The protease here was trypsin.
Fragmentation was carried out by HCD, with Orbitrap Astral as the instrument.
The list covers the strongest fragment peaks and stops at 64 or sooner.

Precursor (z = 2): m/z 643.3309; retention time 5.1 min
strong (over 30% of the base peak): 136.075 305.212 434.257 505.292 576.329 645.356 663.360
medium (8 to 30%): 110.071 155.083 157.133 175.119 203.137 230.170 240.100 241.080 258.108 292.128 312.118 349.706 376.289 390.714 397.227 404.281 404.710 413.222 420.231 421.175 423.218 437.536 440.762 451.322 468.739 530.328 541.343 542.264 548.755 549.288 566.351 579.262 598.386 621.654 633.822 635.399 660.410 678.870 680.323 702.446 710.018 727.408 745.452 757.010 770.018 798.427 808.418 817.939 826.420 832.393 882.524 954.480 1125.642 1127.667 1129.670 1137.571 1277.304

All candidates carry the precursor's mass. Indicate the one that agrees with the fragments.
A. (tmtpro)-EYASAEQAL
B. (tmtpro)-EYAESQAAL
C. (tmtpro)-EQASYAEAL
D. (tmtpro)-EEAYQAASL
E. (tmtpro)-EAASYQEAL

The answer is E, (tmtpro)-EAASYQEAL. Matches among the b and y ions: 3 for A, 2 for B, 3 for C, 1 for D and 7 for E.

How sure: very strong, 99%
Interpreted peaks:
- imm(Y), 136.08
- y_2, 203.14
- intact tag, 305.21
- b_1, 434.26
- b_2, 505.29
- b_3, 576.33
- b_4, 663.36
- a_5, 798.43
- b_5-H2O, 808.42
- b_5, 826.42
- b_6, 954.48